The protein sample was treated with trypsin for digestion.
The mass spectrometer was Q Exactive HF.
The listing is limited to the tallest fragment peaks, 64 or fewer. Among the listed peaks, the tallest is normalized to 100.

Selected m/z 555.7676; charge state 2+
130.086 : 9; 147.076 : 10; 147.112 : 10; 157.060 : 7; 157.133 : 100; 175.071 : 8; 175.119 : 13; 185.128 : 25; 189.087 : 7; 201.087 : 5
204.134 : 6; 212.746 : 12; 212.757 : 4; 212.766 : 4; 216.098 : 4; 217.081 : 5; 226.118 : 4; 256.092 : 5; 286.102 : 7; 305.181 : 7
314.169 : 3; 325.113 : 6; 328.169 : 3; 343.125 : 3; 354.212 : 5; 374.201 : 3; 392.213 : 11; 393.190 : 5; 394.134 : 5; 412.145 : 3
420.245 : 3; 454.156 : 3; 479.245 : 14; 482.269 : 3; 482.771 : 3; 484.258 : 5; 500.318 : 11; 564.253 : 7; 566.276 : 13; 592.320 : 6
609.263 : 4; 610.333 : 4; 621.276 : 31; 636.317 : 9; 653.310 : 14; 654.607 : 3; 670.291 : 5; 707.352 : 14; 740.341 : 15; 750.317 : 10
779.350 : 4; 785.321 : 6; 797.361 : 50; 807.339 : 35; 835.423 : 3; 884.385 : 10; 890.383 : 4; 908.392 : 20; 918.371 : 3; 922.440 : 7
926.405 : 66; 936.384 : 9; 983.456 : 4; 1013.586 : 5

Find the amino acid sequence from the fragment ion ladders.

Precursor (2+) at m/z 555.7676: neutral mass 1109.521 Da.

Beginning at water plus a proton (19.018), read the y ions from the C-terminus:
y1 147.112: +128.094 = K
y2 204.134: +57.022 = G
y3 305.181: +101.047 = T
y4 392.213: +87.032 = S
y5 479.245: +87.032 = S
y6 566.276: +87.031 = S
y7 653.310: +87.034 = S
y8 740.341: +87.031 = S
y9 797.361: +57.020 = G
y10 926.405: +129.044 = E
Taking the last y ion from MH+ leaves 184.12 = a gap consistent with A + L/I

b fragments, read from the N-terminus, starting with one proton (1.007):
b2 185.128: +184.121 = a gap consistent with A + L/I
b3 314.169: +129.041 = E

What the steps support is <184.121>EGSSSSSTGK; they leave the rest open.

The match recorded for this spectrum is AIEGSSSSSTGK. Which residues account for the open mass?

AI accounts for the 184.121 gap (calc. 184.121).
The peptide's calculated mass is 1109.520 Da.

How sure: 0.99
Assigned peaks: 130.09 y1-NH3+, 147.11 y1+, 157.13 a2+, 185.13 b2+, 189.09 internal ST, 204.13 y2+, 305.18 y3+, 314.17 b3+, 374.20 y4-H2O+, 392.21 y4+, 479.25 y5+, 566.28 y6+, 653.31 y7+, 740.34 y8+, 779.35 y9-H2O+, 797.36 y9+, 908.39 y10-H2O+, 926.41 y10+
Probably co-isolated: SSEGEGGNSMR, 2+, precursor 555.73. Ions: 175.07 b2+, 175.12 y1+, 393.19 y3+, 564.25 y5+, 621.28 y6+, 750.32 y7+, 807.34 y8+, 936.38 y9+